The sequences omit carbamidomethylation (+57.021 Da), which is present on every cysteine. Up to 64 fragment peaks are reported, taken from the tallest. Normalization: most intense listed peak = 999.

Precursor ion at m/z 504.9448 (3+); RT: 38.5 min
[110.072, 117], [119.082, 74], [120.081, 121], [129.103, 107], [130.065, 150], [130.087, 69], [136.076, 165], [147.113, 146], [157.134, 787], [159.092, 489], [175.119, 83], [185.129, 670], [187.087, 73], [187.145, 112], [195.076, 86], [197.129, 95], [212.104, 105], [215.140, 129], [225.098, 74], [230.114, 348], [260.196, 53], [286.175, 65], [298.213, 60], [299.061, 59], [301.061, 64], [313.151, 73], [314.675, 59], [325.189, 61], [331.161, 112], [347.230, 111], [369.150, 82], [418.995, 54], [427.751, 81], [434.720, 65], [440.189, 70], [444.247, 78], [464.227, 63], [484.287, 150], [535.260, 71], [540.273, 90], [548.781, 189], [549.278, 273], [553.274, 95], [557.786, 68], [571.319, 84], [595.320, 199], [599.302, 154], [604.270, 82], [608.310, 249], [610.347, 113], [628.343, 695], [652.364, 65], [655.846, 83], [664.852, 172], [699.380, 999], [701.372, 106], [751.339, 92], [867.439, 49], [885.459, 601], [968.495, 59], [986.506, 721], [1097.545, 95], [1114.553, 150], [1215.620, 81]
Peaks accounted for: 147.113 -> y1 +K; 260.196 -> y2 +L; 347.230 -> y3 +S; 484.287 -> y4 +H; 571.319 -> y5 +S; 628.343 -> y6 +G; 314.675 -> y6²⁺; 699.380 -> y7 +A; 885.459 -> y8 +W; 986.506 -> y9 +T; 557.786 -> y10²⁺ +Q; 1215.620 -> y11 +T; 608.310 -> y11²⁺; 664.852 -> y12²⁺ +L; 185.129 -> b2 +LA; 298.213 -> b3 +L; 129.103 -> y1-H2O; 130.087 -> y1-NH3; 434.720 -> y8-NH3²⁺; 968.495 -> y9-H2O; 1097.545 -> y10-NH3; 548.781 -> y10-H2O²⁺; 549.278 -> y10-NH3²⁺; 599.302 -> y11-H2O²⁺; 655.846 -> y12-H2O²⁺; 157.134 -> a2; 187.145 -> LT-CO internal; 197.129 -> LT-H2O internal; 212.104 -> TQ-H2O internal; 215.140 -> LT internal; 225.098 -> SH internal; 230.114 -> TQ internal; 286.175 -> ALT internal; 313.151 -> TQT-H2O internal; 331.161 -> TQT internal; 369.150 -> GSHS internal; 444.247 -> LTQT internal; 110.072 -> imm(H); 159.092 -> imm(W)
Suggested sequence: LALTQTWAGSHSLK (prob. 0.99)
PTMs: none
Molecular formula: C68H109N19O20
Calculated mass: 1511.8096 Da
Mass error: +1.9 ppm
Matched intensity: 79%
Protein's organism: Homo sapiens
Order taken from the database: L1-A2

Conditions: Origin (species): Homo sapiens. The data were collected using HCD fragmentation.